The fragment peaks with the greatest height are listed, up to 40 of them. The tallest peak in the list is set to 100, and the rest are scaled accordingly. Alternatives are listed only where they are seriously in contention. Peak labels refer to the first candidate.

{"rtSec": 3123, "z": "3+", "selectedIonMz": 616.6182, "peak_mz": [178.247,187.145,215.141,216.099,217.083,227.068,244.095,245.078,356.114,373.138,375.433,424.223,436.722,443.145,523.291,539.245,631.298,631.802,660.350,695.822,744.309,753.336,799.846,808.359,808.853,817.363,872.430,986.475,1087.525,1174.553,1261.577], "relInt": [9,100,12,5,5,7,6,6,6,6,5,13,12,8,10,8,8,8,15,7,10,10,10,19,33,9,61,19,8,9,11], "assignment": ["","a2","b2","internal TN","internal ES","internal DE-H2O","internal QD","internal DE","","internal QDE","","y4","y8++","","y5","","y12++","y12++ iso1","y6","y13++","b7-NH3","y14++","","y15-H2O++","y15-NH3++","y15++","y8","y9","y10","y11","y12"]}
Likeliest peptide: TIQDESSTNPDHVGGYK (almost certain, 99%)
Modifications: none
Calculated mass: 1846.8333 Da
Precursor mass error: -0.3 ppm
Share of listed intensity explained: 90%
Cleavages seen: 11 of 16
Taxon: Caenorhabditis elegans
Precursor neutral mass: 1846.833 Da
Order not shown by the fragments: T1-I2, P10-D11, G14-K17

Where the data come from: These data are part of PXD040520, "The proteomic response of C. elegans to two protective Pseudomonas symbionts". The sample is from Caenorhabditis elegans. Sample conditions: material: whole body; genotype: wild type; treatment: Pseudomonas lurida MYb11; time: 12 h post L4 (young adult); medium: peptone-free medium plates. Proteolytic enzyme: trypsin. How were the spectra acquired? On Orbitrap Fusion Lumos, using HCD.